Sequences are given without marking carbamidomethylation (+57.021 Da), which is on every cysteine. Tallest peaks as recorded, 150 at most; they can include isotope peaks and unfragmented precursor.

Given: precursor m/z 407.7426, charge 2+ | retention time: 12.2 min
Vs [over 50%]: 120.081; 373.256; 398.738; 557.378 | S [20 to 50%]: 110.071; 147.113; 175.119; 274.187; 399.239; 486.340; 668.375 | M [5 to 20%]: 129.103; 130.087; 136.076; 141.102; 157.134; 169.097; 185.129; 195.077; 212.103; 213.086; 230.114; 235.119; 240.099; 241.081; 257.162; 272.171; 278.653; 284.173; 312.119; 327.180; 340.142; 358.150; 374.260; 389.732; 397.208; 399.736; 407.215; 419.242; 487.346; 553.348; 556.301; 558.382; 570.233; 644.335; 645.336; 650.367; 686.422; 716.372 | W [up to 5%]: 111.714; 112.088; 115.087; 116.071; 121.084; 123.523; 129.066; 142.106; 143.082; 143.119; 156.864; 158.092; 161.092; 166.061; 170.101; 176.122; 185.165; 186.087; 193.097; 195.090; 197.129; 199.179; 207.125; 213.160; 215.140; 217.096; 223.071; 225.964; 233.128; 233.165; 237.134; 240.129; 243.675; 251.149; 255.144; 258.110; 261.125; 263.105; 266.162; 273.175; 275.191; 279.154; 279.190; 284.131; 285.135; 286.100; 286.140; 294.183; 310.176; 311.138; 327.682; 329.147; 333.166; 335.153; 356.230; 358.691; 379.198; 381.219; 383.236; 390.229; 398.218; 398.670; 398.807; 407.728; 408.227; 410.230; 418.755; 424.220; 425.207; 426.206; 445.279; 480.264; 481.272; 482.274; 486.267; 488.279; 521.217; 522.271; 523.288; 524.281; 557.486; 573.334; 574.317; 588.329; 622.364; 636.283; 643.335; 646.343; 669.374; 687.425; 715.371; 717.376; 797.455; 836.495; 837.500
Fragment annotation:
y1+ +R: 175.119
y2+ +V: 274.187
y3+ +V: 373.256
y4+ +L: 486.340
y4++: 243.675
y5+ +A: 557.378
y5++: 279.190
y6+ +E: 686.422
b2+ +QE: 258.110
b3+ +A: 329.147
y1-NH3+: 158.092
y2-NH3+: 257.162
y3-NH3+: 356.230
b2-H2O+: 240.099
b2-NH3+: 241.081
b3-H2O+: 311.138
b3-NH3+: 312.119
b4-H2O+: 424.220
b4-NH3+: 425.207
b5-H2O+: 523.288
a2+: 230.114
p-H2O++: 398.738
internal-AL-CO: 157.134
internal-AL: 185.129
internal-LV-CO: 185.165
internal-LV: 213.160
immonium R-NH3: 112.088
y1+ iso1: 176.122
y2+ iso1: 275.191
y3+ iso1: 374.260
p-H2O++ iso1: 399.239
b4-NH3+ iso1: 426.206
y4+ iso1: 487.346
y5+ iso1: 558.382
y6+ iso1: 687.425
Peptide call: QEALVVR
Match probability: 0.99
Mods: none | Calculated mass: 813.4709 Da | Cleavages seen: 6 of 6 | Neutral mass: 813.471 Da | Order not shown by the fragments: none
Looks chimeric with: HGYPDPHFPR, 3+, precursor 408.20. Ions: b2+ 195.090, y2+ 272.171, b3+ 358.150, y3+ 419.242, y4+ 556.301, b5+ 570.233

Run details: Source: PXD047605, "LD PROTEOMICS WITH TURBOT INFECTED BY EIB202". Taxonomy: Scophthalmus maximus. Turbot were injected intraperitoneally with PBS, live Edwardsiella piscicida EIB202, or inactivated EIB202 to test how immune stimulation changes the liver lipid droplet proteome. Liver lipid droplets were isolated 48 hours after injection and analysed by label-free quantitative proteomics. Sample conditions: material: liver lipid droplets; time: 48 hours post-injection; treatment: PBS injection (control). enzyme=trypsin. Run on Q Exactive HF, fragmented with HCD.